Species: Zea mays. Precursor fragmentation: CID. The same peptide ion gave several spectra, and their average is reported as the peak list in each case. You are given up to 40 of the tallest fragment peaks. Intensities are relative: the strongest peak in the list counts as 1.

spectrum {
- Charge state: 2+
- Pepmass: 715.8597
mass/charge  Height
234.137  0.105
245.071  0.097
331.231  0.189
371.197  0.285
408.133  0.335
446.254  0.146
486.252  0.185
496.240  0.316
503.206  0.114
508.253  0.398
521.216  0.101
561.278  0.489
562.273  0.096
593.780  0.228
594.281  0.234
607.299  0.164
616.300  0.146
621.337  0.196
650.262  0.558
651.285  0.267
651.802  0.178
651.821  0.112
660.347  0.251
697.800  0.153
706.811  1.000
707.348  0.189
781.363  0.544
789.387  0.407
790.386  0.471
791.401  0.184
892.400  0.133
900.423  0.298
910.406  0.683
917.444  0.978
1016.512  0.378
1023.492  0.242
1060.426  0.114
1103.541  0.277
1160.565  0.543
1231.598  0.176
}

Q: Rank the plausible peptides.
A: GAAAGSVQEVN(+0.98)DALK [almost certain, 99%]

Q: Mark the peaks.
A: y3+ = 331.231; y4+ = 446.254; b7-H2O+ = 496.240; y5+ = 561.278; y5+ 13C = 562.273; y12-H2O++ = 607.299; y12++ = 616.300; y13++ = 651.821; y6+ = 660.347; y7+ = 789.387; y8-NH3+ = 900.423; y8+ = 917.444; y9+ = 1016.512; y10+ = 1103.541; y11+ = 1160.565; y12+ = 1231.598

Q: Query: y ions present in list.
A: y3, y4, y5, y6, y7, y8, y9, y10, y11, y12 and y13.

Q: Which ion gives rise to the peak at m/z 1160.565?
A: The ion observed at m/z 1160.565 is y11+. It represents the last 11 residues (GSVQEVNDALK), charge 1+.